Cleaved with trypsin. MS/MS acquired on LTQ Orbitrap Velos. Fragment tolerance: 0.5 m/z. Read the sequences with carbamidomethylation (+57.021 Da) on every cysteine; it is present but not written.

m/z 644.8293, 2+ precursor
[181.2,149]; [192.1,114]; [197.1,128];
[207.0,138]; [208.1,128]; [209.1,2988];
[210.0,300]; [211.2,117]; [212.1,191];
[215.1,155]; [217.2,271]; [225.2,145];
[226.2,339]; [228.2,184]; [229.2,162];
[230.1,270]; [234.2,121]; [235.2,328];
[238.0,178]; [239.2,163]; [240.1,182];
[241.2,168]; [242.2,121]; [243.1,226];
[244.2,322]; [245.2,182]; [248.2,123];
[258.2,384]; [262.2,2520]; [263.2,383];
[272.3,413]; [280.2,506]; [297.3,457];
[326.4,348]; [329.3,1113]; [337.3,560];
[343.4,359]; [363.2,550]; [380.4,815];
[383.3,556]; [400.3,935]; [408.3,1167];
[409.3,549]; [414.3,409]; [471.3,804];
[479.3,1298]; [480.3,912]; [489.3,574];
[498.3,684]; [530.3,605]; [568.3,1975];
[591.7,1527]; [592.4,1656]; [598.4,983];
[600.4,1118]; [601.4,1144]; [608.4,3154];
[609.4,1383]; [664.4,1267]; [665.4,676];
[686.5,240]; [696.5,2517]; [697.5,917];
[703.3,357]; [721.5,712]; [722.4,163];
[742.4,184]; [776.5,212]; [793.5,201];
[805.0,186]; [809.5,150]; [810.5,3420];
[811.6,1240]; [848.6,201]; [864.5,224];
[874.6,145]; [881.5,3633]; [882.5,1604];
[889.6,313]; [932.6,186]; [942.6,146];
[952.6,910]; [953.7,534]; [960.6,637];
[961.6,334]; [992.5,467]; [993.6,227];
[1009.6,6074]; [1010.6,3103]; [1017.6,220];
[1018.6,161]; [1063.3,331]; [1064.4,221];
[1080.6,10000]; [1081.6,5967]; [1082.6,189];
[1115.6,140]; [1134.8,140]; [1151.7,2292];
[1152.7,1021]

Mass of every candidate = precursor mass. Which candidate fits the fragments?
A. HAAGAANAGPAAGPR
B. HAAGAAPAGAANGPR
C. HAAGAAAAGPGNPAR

HAAGAANAGPAAGPR (A). Ion matches (b and y): 25 for A, 16 for B and 12 for C.

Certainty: 99%
Fragment matches: 1080.6 = y13, 1009.6 = y12, 1081.6 = y13 13C, 881.5 = y10, 810.5 = y9, 1010.6 = y12 13C, 209.1 = b2, 262.2 = b3-H2O, 696.5 = y8, 1151.7 = y14, 568.3 = y6, 882.5 = y10 13C, 479.3 = b6, 664.4 = b8, 811.6 = y9 13C, 408.3 = b5, 329.3 = y3, 1152.7 = y14 13C, 400.3 = y4, 697.5 = y8 13C, 952.6 = y11, 471.3 = y5, 721.5 = b9, 665.4 = b8 13C, 960.6 = b12, 337.3 = b4, 383.3 = y4-NH3, 953.7 = y11 13C, 280.2 = b3, 992.5 = y12-NH3, 272.3 = y2, 703.3 = b9-H2O, 961.6 = b12 13C, 889.6 = b11, 993.6 = y12-NH3 13C, 864.5 = y10-NH3, 1017.6 = b13, 793.5 = y9-NH3, 722.4 = b9 13C, 1018.6 = b13 13C